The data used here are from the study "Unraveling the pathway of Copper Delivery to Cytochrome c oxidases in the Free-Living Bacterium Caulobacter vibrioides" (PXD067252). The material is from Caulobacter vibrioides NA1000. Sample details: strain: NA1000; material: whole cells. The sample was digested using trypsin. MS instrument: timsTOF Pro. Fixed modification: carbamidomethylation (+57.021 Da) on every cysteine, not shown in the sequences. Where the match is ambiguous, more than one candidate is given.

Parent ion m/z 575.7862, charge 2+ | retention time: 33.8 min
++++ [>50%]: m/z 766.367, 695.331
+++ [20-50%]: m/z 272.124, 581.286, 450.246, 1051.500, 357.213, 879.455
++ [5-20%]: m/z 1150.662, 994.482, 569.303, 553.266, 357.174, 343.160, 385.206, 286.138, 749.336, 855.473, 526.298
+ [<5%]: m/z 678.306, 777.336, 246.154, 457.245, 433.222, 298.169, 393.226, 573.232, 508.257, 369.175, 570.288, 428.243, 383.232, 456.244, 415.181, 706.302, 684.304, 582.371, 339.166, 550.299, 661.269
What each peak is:
246.154	y2
272.124	b3
286.138	internal GDI
357.174	internal GDIA
357.213	a4
385.206	b4
393.226	y3
433.222	y4-17
450.246	y4
456.244	b5
553.266	b6-17
570.288	b6
581.286	y5
678.306	y6-17
684.304	b7-17
695.331	y6
749.336	y7-17
766.367	y7
879.455	y8
994.482	y9
1051.500	y10
Candidate: VGDIANMGFAR 99%
Elemental formula: C49H79N15O15S | Intensity explained: 82% | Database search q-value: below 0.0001 | Protein's organism: Caulobacter vibrioides | Observed mass: 1149.558 Da